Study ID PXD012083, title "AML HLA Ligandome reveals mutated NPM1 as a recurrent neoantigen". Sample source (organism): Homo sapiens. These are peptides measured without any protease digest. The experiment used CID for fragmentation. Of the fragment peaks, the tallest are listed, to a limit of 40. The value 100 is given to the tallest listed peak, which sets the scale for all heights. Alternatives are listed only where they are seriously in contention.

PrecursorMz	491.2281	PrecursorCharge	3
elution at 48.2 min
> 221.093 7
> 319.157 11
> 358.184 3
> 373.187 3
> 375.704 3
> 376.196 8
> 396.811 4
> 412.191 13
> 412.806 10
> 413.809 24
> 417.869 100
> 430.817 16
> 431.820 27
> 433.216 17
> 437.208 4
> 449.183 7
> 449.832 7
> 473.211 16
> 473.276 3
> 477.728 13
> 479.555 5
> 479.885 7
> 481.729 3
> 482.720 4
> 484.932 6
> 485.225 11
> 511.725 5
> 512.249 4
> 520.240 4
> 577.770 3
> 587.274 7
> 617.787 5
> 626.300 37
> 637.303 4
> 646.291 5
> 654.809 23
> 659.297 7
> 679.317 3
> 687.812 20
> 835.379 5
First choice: YGPMKSGNFGGSRN
How sure: secure
Modifications: none
Chemical formula: C62H94N20O20S
Explained intensity: 59%
Backbone bonds with an ion: 7 of 13
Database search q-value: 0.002
Source protein: Heterogeneous nuclear ribonucleoproteins A2/B1 (HNRNPA2B1, P22626)
Residues: 313-326
Taxon: Homo sapiens
Annotation:
221.093,b2
319.157,y6 2+
358.184,y3-H2O
376.196,y3
417.869,y12 3+
433.216,y4
449.183,b4
473.211,y5-NH3
482.720,b9-H2O 2+
485.225,parent-H2O 3+
511.725,b10-NH3 2+
512.249,y10 2+
520.240,b10 2+
577.770,y11 2+
617.787,y12-NH3 2+
626.300,y12 2+
637.303,y6
654.809,y13 2+
835.379,b8